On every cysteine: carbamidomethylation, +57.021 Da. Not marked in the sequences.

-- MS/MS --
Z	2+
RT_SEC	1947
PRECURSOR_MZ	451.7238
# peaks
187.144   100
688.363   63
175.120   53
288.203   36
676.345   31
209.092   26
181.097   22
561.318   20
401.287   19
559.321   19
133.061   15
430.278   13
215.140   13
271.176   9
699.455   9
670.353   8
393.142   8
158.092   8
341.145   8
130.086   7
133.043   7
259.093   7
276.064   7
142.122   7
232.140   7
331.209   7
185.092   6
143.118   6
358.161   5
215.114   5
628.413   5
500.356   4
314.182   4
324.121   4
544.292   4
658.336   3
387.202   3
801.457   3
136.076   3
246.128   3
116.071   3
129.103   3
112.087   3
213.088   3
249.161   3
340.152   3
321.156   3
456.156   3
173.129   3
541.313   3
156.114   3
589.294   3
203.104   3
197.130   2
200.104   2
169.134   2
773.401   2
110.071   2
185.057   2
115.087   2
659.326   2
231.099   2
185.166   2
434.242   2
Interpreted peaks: 112.087 is imm(R-NH3), 133.043 is imm(C(cam)), 158.092 is y1-NH3, 175.120 is y1, 209.092 is b2-H2O, 271.176 is y2-NH3, 288.203 is y2, 324.121 is b3-H2O, 387.202 is y6^2, 401.287 is y3, 544.292 is y4-NH3, 561.318 is y4, 658.336 is y5-H2O, 676.345 is y5, 773.401 is y6
Potential peptides:
1) EPDCILR (99%)
Error: +0.3 ppm; Explained intensity: 35%; Cleavages seen: 6 of 6; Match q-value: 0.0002; Organism: Oryctolagus cuniculus; Neutral mass: 901.433 Da; Order not fixed by the main ion series: none
Apparently also in the isolation window: TIEEVVGR/2 at m/z 451.75, with 215.140 is b2, 232.140 is y2, 331.209 is y3, 430.278 is y4, 559.321 is y5, 688.363 is y6

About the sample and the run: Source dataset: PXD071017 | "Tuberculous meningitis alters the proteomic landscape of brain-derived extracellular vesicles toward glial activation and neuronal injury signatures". This sample is of Oryctolagus cuniculus origin. Proteolysis: trypsin. Measurements were performed with Orbitrap Exploris 240 as the instrument.